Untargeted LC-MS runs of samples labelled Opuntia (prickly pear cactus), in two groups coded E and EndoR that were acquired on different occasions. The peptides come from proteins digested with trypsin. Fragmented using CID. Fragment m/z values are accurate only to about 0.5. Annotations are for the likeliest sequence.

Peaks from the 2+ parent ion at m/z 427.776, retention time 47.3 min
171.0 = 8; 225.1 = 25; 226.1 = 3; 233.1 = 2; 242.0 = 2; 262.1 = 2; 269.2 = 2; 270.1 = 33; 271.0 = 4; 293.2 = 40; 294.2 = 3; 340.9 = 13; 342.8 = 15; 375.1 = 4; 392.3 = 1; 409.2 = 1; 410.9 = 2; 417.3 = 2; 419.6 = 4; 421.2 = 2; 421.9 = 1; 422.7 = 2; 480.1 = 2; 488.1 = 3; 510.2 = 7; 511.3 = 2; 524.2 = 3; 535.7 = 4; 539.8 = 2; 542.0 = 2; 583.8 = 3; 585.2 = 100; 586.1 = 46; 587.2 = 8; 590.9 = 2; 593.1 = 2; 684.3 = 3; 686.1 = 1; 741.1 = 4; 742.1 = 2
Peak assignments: 262.1 y2 +SR, 375.1 y3 +I, 488.1 y4 +L, 585.2 y5 +P, 293.2 y5²⁺, 684.3 y6 +V, 342.8 y6²⁺, 171.0 b2 +IG, 270.1 b3 +V, 586.1 y5+i
Leading candidate: IGVPLISR - confident
Modifications: none
Calculated monoisotopic mass: 853.5385 Da
Share of listed intensity explained: 69%
Order not shown by the fragments: I1-G2, S7-R8